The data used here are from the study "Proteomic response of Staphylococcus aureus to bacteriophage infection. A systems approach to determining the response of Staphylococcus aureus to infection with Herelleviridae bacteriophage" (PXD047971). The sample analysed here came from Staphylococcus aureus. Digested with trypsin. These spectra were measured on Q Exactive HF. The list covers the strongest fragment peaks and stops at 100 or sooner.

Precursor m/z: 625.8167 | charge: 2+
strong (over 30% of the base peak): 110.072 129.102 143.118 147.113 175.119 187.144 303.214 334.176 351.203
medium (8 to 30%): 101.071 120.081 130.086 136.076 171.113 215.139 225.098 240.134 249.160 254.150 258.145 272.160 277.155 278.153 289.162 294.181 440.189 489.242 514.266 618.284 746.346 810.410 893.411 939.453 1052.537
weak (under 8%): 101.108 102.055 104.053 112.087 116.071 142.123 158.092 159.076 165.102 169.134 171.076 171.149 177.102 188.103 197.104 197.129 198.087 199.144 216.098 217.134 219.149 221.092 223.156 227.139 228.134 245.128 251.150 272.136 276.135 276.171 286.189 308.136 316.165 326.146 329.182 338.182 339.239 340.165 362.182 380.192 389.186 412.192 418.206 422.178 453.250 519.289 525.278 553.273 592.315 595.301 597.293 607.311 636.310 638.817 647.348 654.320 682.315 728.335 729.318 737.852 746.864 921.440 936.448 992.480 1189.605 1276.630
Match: ASVVFQEAENR as its M+1 isotope, 90%
Modifications: none
Intensity explained: 18%
Measured neutral mass: 1249.619 Da (M+1 peak)
Order not shown by the fragments: A1-S2
Assignments: {"y1": 175.119, "y2": 289.162, "y3": 418.206, "y4": 489.242, "y5": 618.284, "y6": 746.346, "y7": 893.411, "y8": 992.480, "b2": 159.076, "b3": 258.145, "y1-NH3": 158.092, "y2-NH3": 272.136, "y6-H2O": 728.335, "y6-NH3": 729.318, "b3-H2O": 240.134, "imm(Q)": 101.071, "imm(E)": 102.055, "imm(R-NH3)": 112.087, "imm(F)": 120.081}
Likely co-fragmented peptide: GITINTSHIEYQTDKR (3+, m/z 625.99): b2 171.113, b3 272.160, y2 303.214, y4 519.289, y5 647.348, y6 810.410, y7 939.453, y8 1052.537, y10 1276.630